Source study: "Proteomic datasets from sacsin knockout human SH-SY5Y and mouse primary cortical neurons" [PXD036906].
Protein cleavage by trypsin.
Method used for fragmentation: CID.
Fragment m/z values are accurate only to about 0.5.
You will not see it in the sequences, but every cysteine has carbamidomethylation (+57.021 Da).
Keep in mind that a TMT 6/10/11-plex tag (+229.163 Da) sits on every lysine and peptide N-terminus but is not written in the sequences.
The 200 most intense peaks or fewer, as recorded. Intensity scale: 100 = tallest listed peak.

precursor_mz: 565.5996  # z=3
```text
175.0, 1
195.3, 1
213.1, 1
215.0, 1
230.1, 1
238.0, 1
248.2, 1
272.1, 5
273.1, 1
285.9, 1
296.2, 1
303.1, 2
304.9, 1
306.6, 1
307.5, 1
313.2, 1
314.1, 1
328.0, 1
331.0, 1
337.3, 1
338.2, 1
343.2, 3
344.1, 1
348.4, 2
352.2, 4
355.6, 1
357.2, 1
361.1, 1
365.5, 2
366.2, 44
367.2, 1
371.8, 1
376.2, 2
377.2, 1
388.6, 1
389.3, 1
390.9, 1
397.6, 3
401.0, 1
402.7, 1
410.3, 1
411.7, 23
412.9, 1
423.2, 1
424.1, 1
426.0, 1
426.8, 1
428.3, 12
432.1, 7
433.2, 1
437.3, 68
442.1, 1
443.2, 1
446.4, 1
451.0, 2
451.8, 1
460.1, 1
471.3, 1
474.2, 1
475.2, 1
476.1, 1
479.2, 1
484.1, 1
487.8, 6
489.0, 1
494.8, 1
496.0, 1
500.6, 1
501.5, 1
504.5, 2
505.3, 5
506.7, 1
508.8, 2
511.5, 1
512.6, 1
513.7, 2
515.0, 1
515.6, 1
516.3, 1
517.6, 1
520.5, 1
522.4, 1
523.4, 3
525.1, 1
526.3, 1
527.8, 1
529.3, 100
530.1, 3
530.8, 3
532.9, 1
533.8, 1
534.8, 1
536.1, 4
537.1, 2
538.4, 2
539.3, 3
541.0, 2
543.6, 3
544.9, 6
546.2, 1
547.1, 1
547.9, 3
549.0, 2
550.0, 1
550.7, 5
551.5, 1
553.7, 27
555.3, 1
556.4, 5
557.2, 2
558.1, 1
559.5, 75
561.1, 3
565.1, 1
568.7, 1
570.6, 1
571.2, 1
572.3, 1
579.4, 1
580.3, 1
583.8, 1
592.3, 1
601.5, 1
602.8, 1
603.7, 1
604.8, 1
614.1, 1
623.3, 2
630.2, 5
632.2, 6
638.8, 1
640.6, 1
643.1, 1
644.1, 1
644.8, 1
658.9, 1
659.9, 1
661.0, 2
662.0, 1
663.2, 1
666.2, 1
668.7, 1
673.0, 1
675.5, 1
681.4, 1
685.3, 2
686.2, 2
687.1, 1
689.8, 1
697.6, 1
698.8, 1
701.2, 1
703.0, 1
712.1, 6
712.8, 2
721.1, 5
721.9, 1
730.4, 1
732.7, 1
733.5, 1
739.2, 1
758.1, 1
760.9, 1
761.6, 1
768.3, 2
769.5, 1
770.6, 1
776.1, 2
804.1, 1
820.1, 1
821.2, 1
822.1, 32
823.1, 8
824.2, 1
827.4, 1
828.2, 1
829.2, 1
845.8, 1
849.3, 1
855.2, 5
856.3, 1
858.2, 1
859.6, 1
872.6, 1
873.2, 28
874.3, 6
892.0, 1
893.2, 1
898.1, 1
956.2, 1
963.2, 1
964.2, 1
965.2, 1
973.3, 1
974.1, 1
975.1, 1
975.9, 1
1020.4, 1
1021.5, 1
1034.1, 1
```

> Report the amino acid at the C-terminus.
Arginine, symbol R.

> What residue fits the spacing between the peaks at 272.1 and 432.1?
Observed 160.0, residue mass 160.0, matched to cysteine (C) with carbamidomethylation.

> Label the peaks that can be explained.
272.1 is y2; 343.2 is b1; 411.7 is b5(2+); 428.3 is y7-H2O(2+); 432.1 is y3; 433.2 is y3 isotope; 437.3 is y7(2+); 487.8 is y8(2+); 559.5 is precursor-H2O(3+); 561.1 is b3; 623.3 is b9-H2O(2+); 632.2 is b9(2+); 661.0 is y5; 662.0 is y5 isotope; 712.1 is b10(2+); 721.1 is b4; 721.9 is b4 isotope; 822.1 is b5; 823.1 is b5 isotope; 855.2 is y7-H2O; 856.3 is y7-H2O isotope; 873.2 is y7; 874.3 is y7 isotope

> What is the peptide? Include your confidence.
IMSCTPDTQCPR [99%]